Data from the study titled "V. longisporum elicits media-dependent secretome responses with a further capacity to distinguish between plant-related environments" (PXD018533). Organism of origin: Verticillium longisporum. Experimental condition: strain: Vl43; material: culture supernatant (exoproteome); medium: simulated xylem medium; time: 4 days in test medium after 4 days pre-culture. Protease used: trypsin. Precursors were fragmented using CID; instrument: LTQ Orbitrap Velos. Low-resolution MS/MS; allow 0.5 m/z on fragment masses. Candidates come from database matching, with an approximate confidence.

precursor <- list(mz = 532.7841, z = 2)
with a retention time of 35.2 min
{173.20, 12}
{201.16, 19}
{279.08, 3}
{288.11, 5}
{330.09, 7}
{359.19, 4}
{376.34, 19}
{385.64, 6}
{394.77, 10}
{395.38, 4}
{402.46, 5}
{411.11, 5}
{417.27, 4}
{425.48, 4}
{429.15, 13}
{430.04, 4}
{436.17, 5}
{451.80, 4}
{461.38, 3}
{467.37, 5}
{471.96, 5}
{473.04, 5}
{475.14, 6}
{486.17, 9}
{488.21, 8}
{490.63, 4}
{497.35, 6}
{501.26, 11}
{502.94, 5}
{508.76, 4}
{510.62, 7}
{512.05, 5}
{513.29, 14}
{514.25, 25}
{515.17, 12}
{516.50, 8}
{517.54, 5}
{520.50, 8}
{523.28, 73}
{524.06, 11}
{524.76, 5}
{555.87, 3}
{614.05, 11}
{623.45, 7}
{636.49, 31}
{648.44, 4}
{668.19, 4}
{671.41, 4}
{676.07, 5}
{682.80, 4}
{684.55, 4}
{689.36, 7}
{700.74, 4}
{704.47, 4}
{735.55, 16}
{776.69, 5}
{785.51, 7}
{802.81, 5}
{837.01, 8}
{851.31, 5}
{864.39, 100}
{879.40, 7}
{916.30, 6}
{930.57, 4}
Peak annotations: 376.34: y3 +NDK, 523.28: y4 +F, 636.49: y5 +L, 735.55: y6 +V, 864.39: y7 +E, 201.16: b2 +TV, 330.09: b3 +E, 429.15: b4 +V, 689.36: b6 +LF, 671.41: b6-H2O, 785.51: b7-H2O, 173.20: a2, 430.04: b4 13C
Possible sequences:
#1 TVEVLFNDK 99%
PTMs: none
Elemental formula: C48H77N11O16
Calculated monoisotopic mass: 1063.5550 Da
Error: -1.2 ppm
Intensity explained: 49%